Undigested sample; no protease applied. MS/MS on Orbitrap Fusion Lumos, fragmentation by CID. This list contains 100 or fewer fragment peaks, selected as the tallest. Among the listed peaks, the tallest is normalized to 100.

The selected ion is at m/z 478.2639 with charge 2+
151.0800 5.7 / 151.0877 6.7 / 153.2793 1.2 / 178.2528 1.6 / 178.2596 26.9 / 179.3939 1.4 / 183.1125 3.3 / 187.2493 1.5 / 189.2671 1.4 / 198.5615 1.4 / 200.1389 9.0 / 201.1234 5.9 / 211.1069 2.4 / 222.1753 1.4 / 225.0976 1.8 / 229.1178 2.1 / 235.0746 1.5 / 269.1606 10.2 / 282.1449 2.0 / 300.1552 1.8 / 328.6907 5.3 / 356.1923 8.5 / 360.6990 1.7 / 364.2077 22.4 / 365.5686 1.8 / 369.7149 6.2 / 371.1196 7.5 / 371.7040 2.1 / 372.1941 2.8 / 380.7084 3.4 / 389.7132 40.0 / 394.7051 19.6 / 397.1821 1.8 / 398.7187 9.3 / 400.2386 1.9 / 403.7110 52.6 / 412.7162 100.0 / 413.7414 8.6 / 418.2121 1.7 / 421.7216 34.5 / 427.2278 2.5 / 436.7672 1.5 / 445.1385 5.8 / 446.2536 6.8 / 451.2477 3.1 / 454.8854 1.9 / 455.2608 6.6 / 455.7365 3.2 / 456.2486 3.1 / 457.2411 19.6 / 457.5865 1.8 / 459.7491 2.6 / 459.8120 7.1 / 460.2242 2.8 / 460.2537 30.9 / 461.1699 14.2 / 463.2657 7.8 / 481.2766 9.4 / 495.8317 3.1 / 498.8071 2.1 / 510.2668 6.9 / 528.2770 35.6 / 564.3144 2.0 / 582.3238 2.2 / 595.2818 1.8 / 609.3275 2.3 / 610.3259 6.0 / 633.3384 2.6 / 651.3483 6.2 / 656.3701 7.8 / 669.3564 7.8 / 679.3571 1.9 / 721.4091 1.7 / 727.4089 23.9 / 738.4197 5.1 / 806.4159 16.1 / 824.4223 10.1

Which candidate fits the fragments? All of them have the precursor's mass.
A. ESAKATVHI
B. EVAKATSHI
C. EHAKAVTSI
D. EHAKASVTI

The answer is EVAKATSHI, option B.

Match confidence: 0.99
Fragment matches: 200.14 is AK internal, 201.12 is a2, 211.11 is b2-H2O, 225.10 is SH internal, 229.12 is b2, 269.16 is y2, 282.14 is b3-H2O, 300.16 is b3, 328.69 is y6^2, 356.19 is y3, 364.21 is y7^2, 397.18 is ATSH internal, 403.71 is b8-H2O^2, 412.72 is b8^2, 413.74 is y8^2, 457.24 is y4, 481.28 is b5-H2O, 510.27 is y5-H2O, 528.28 is y5, 582.32 is b6-H2O, 656.37 is y6, 669.36 is b7-H2O, 727.41 is y7, 806.42 is b8-H2O, 824.42 is b8